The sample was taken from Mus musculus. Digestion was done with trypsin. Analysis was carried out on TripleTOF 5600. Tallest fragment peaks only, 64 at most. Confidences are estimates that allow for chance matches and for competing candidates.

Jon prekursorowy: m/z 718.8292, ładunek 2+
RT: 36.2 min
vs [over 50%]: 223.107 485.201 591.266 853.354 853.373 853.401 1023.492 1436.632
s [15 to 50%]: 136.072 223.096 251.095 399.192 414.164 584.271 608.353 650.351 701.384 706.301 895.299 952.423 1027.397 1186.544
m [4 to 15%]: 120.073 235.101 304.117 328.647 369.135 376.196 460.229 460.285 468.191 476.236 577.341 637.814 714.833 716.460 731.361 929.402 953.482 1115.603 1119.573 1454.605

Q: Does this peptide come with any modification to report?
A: No, none.

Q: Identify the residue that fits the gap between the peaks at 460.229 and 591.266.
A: That is a gap of 131.037, so it matches methionine (M) (residue mass 131.040).

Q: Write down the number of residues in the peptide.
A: Residues: 12.

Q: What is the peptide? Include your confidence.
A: SYYAVFDMGNNR, probability 0.99

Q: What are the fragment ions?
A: 460.229 y4 | 591.266 y5 +M | 706.301 y6 +D | 853.354 y7 +F | 952.423 y8 +V | 1186.544 y10 +YA | 414.164 b3 +SYY | 485.201 b4 +A | 584.271 b5 +V | 223.107 a2 | 1436.632 precursor

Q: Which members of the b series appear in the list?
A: b3, b4 and b5.

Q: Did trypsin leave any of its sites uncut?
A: None were missed.